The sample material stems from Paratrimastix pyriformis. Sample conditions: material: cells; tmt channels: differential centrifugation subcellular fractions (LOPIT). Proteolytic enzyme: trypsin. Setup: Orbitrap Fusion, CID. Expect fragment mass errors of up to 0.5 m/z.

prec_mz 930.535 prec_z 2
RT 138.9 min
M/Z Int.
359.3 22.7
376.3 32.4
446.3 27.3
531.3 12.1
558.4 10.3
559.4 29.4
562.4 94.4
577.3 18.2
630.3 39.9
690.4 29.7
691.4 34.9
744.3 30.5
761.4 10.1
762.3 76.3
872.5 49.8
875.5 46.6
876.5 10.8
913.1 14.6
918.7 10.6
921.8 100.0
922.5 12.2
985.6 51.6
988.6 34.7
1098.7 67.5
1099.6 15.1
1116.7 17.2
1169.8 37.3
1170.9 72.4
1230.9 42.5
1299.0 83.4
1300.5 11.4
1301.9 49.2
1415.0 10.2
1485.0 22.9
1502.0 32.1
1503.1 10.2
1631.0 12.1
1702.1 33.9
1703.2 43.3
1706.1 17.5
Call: [+229.1629]-ESLANQLLAEWK[+229.1629]
Confidence: confident
Formula: C79[13C]8H140N18[15N]2O24 | Calculated mass: 1859.0558 Da | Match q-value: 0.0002 | Neutral mass: 1859.055 Da
Peak identities: 359.3: b1 or y1-NH3 | 376.3: y1 | 446.3: b2 | 531.3: a3 | 559.4: b3 | 562.4: y2 | 630.3: b4 | 691.4: y3 | 744.3: b5 | 762.3: y4 | 872.5: b6 | 875.5: y5 | 876.5: y5 M+1 | 921.8: precursor-H2O^2 | 922.5: precursor-NH3^2 | 985.6: b7 | 988.6: y6 | 1098.7: b8 | 1116.7: y7 | 1169.8: b9 | 1230.9: y8 | 1301.9: y9 | 1415.0: y10 | 1485.0: b11 | 1502.0: y11 | 1503.1: y11 M+1